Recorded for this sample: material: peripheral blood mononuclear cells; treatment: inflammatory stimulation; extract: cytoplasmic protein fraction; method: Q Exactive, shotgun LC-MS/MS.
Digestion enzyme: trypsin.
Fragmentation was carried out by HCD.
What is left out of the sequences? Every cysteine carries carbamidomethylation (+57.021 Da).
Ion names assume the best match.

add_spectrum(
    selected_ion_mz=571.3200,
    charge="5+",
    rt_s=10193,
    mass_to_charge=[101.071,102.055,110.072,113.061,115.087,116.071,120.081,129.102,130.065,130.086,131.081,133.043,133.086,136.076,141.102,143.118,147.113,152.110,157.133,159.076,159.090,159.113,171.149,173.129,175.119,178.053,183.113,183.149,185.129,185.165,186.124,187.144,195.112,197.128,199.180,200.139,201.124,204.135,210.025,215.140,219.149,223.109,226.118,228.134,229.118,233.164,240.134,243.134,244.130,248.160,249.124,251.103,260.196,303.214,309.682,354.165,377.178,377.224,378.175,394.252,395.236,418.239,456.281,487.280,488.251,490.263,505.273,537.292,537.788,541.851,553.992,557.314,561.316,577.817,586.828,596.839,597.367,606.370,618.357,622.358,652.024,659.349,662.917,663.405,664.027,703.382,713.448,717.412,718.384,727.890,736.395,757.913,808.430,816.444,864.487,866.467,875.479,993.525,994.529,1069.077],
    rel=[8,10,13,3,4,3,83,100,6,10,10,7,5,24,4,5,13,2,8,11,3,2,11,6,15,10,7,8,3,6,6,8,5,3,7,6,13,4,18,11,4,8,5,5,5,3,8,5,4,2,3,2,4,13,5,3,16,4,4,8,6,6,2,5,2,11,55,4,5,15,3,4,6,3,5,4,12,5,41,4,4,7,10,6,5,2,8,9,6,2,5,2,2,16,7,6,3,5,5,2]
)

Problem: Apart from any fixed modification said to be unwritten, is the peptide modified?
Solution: None.

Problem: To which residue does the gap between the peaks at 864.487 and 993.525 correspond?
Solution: gap=129.038; residue=glutamate (E); residue mass=129.043

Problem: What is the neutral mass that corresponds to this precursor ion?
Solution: 2851.564 Da, i.e. (m/z − 1.00728) × 5.

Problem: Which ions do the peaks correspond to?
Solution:
- y1-H2O, 129.10
- Imm-F, 120.08
- y4, 505.27
- y5, 618.36
- b8, 816.44
- y1, 147.11
- y2, 303.21
- b2, 159.08
- y1-NH3, 130.09
- Imm-E, 102.06
- a2, 131.08
- Imm-Q, 101.07
- y7, 864.49
- y3, 418.24
- b16(2+), 866.47
- y9(2+), 561.32
- y12-H2O(2+), 718.38
- b10(2+)+i, 537.79
- y5(2+), 309.68
- y8+i, 994.53
- y8, 993.53
- b11(2+), 586.83
- y10(2+), 596.84
- b10(2+), 537.29
- b11-H2O(2+), 577.82
- internal VKEV, 456.28
- y2(2+), 152.11
- y4-NH3, 488.25

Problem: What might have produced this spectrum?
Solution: TGTDKTLVKEVVQNFAKEFVISDRK
Certainty: strong, 90%
Other candidates: none found

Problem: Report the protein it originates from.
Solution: Coactosin-like protein (COTL1, Q14019), residues 94 to 118.

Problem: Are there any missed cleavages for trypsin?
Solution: 4 missed, following K5, K9, K17 and R24.